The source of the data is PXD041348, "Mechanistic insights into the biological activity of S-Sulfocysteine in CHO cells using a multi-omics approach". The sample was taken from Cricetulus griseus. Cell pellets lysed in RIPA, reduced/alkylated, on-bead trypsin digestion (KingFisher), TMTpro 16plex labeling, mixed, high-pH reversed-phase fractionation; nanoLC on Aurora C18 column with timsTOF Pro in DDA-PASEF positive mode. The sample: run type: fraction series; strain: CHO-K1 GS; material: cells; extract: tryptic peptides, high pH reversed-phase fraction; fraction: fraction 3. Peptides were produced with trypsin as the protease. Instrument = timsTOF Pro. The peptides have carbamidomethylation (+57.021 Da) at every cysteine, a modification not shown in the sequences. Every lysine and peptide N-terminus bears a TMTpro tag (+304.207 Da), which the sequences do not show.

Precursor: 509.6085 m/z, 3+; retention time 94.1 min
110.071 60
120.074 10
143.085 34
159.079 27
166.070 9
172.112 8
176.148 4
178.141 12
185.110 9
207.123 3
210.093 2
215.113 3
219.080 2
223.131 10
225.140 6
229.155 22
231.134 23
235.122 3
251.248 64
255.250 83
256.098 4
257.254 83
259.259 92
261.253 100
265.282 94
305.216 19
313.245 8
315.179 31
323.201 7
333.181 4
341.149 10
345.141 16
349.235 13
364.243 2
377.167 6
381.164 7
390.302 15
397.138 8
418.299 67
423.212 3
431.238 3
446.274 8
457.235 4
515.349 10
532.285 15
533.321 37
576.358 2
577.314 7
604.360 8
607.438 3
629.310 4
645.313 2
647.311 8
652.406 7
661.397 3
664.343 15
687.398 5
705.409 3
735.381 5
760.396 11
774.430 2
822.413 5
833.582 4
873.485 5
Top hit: IDATSASMLASR
P(correct): 99%
Modified residues: only the fixed ones
Monoisotopic mass: 1525.8095 Da
Share of listed intensity explained: 21%
Bonds covered: 8 of 11
Residues whose order the peaks leave open: L9-R12
Annotation:
| m/z | ion |
|---|---|
| 305.216 | cleaved tag |
| 315.179 | y3-H2O |
| 390.302 | a1 |
| 418.299 | b1 |
| 446.274 | y4 |
| 533.321 | b2 |
| 576.358 | a3 |
| 577.314 | y5 |
| 604.360 | b3 |
| 647.311 | y6-NH3 |
| 664.343 | y6 |
| 687.398 | b4-H2O |
| 705.409 | b4 |
| 735.381 | y7 |
| 774.430 | b5-H2O |
| 822.413 | y8 |